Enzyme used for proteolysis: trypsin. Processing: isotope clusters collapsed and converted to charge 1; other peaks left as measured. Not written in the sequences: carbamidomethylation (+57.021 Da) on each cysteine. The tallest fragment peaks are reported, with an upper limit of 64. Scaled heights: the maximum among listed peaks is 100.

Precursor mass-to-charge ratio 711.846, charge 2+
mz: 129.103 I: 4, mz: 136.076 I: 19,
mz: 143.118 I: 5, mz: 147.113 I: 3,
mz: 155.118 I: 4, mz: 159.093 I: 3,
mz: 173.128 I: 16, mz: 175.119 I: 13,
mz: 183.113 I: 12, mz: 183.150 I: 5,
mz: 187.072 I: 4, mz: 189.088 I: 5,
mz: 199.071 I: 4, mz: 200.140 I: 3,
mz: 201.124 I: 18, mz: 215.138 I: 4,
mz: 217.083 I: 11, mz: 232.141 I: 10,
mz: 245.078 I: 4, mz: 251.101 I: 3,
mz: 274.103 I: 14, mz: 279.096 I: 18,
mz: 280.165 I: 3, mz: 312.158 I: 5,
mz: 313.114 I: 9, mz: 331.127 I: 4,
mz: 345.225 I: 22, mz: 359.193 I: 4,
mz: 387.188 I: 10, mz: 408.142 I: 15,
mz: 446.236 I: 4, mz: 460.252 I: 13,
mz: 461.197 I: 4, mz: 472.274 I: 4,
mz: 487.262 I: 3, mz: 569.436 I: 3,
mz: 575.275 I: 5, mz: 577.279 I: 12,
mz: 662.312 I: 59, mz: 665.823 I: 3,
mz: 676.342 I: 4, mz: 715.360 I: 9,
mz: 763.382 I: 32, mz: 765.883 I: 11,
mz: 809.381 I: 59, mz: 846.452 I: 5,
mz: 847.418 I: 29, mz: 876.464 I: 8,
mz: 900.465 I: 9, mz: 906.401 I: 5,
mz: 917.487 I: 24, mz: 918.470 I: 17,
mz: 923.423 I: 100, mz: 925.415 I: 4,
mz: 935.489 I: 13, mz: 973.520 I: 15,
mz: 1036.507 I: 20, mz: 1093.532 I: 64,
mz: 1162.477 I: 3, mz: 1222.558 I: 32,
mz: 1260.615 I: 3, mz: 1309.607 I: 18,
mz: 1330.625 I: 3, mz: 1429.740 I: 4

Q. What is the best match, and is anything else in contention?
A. LSEGLNFSDDLGR
ID confidence: 99%

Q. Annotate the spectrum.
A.
175.119	y1
232.141	y2
345.225	y3
460.252	y4
575.275	y5
662.312	y6
809.381	y7
923.423	y8
1036.507	y9
1093.532	y10
1309.607	y12
201.124	b2
387.188	b4
906.401	y8-NH3
183.113	b2-H2O
312.158	b3-H2O
173.128	a2
359.193	a4
187.072	EG internal
189.088	SE-CO internal
199.071	SE-H2O internal
217.083	SE internal
274.103	SEG internal

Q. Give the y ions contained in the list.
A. y1, y2, y3, y4, y5, y6, y7, y8, y9, y10 and y12.

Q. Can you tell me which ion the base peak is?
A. m/z 923.423 is assigned as y8, that is, the last 8 residues (NFSDDLGR), charge 1+.